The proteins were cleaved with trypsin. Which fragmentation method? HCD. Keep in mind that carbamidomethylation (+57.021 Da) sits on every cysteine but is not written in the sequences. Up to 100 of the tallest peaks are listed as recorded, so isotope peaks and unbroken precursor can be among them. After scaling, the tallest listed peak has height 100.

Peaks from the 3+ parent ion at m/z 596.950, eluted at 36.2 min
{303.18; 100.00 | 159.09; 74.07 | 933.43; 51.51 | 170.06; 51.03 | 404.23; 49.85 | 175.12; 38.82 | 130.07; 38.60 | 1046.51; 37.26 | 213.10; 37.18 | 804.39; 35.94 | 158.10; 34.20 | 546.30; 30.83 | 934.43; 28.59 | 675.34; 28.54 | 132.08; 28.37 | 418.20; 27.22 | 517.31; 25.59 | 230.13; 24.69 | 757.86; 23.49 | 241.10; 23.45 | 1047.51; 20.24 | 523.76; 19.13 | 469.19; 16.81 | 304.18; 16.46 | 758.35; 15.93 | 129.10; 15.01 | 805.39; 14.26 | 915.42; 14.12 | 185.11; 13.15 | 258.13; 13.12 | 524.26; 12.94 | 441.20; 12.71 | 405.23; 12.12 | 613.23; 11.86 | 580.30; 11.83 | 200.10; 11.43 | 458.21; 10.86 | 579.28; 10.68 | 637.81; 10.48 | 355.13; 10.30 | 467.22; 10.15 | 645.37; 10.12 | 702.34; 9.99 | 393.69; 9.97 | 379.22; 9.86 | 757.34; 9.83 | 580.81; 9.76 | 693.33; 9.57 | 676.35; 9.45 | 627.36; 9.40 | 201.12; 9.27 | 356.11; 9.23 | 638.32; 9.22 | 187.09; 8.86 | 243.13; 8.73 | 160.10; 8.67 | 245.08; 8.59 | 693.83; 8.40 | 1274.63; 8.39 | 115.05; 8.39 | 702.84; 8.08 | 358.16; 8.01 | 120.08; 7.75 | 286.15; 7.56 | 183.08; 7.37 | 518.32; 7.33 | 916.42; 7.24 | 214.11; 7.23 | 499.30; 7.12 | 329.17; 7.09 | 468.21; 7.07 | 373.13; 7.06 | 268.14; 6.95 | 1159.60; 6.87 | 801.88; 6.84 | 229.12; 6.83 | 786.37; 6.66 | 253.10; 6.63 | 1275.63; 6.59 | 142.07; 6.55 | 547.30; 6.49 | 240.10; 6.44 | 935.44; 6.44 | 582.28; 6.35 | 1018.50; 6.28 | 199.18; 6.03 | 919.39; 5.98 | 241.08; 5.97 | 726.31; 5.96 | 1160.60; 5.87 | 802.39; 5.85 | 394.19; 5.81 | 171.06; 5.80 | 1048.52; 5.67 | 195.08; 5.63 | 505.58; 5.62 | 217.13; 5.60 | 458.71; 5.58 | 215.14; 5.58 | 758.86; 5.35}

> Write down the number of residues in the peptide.
15 residues in total.

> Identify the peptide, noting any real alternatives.
WAQEDLLEEQ[Deamidated]KDGAR 99%

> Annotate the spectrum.
159.09 is immonium W, 160.10 is immonium W isotope, 175.12 is y1, 200.10 is internal AQ, 201.12 is internal DL-CO, 215.14 is internal LE-CO, 229.12 is internal DL, 230.13 is a2, 243.13 is internal LE, 245.08 is internal ED, 258.13 is b2, 286.15 is y3-NH3, 303.18 is y3, 304.18 is y3 isotope, 329.17 is y6-H2O++, 355.13 is internal QED-H2O, 358.16 is internal EDL, 373.13 is internal QED, 393.69 is y7-H2O++, 394.19 is y7-H2O++ isotope, 418.20 is y4, 458.21 is y8-H2O++, 458.71 is y8-H2O++ isotope, 467.22 is y8++, 523.76 is y9++, 524.26 is y9++ isotope, 546.30 is y5, 547.30 is y5 isotope, 580.30 is y10++, 580.81 is y10++ isotope, 613.23 is b5-NH3, 637.81 is y11++, 638.32 is y11++ isotope, 675.34 is y6, 676.35 is y6 isotope, 693.33 is y12-H2O++, 693.83 is y12-H2O++ isotope, 702.34 is y12++, 702.84 is y12++ isotope, 726.31 is b6-NH3, 757.86 is y13-NH3++, 758.35 is y13-NH3++ isotope, 758.86 is y13-NH3++ 2nd isotope, 786.37 is y7-H2O, 801.88 is y14++, 802.39 is y14++ isotope, 804.39 is y7, 805.39 is y7 isotope, 915.42 is y8-H2O, 916.42 is y8-H2O isotope, 933.43 is y8, 934.43 is y8 isotope, 935.44 is y8 2nd isotope, 1046.51 is y9, 1047.51 is y9 isotope, 1048.52 is y9 2nd isotope, 1159.60 is y10, 1160.60 is y10 isotope, 1274.63 is y11, 1275.63 is y11 isotope

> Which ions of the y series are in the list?
y1, y3, y4, y5, y6, y7, y8, y9, y10, y11, y12 and y14.

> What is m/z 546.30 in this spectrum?
m/z 546.30, ion y5, the last 5 residues (KDGAR), charge 1+.

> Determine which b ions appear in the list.
b2.

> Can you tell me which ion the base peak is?
m/z: 303.18 | Ion: y3 | Description: the last 3 residues (GAR), charge 1+